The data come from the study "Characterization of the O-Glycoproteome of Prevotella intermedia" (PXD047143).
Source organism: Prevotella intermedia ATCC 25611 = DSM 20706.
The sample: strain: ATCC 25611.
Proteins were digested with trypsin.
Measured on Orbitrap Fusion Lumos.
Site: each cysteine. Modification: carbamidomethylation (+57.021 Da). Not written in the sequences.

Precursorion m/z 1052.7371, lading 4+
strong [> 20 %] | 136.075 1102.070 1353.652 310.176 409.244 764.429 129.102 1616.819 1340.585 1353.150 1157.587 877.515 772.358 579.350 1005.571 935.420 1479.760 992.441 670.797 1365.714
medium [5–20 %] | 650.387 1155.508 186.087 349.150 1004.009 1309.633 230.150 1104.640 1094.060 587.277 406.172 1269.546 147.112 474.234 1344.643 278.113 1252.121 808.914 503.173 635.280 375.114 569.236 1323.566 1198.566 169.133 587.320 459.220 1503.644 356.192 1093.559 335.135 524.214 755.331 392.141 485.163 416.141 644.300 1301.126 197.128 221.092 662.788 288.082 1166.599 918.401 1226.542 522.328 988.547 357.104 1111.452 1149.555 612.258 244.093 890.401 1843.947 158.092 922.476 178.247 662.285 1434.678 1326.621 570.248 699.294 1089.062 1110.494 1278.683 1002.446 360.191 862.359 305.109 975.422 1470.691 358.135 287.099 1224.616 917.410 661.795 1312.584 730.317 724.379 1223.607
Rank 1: TKNDGAGQYGYNAYSNGDQPVYNIHNS[Formyl]M[Oxidation]VQLNAGIVYK
Confidence: favoured
Close rivals: TKNDGAGQYGYNAYSNGDQPVYNIH[Oxidation]NS[Formyl]MVQLNAGIVYK - outside chance
The peaks do not settle the modification site.
Precursor neutral mass: 4206.919 Da
Interpreted peaks, taking the likeliest candidate:
y1-H2O+	129.102
Imm-Y	136.075
y1+	147.112
internal GQ-CO	158.092
internal PV-CO	169.133
internal GQ	186.087
internal PV	197.128
internal YG	221.092
b2+	230.150
internal DQ	244.093
internal YN	278.113
internal NDG	287.099
y2+	310.176
internal GYN	335.135
internal GQY	349.150
internal QLN	356.192
internal NDGA	358.135
internal PVY	360.191
internal GQYG	406.172
y3+	409.244
b4+	459.220
internal PVYN	474.234
y4+	522.328
b6-NH3+	570.248
y5+	579.350
b6+	587.277
internal PVYNI	587.320
b12++	635.280
b7+	644.300
y6+	650.387
b13-H2O++	661.795
b13-NH3++	662.285
b13-NH3++ isotope	662.788
b13++	670.797
internal PVYNIH	724.379
b8-NH3+	755.331
y7+	764.429
b8+	772.358
y8+	877.515
b9-H2O+	917.410
b9-NH3+	918.401
b9+	935.420
b10-NH3+	975.422
y9-NH3+	988.547
b10+	992.441
y9+	1005.571
y19-H2O++	1093.559
y19-H2O++ isotope	1094.060
y10+	1104.640
b11+	1155.508
y20-H2O++	1157.587
y20++	1166.599
b12+	1269.546
y23-NH3++	1301.126
y23++	1309.633
a13+	1312.584
b13-NH3+	1323.566
b13+	1340.585
y24-NH3++	1344.643
y24++	1353.150
y24++ isotope	1353.652
y25++	1434.678
b14+	1503.644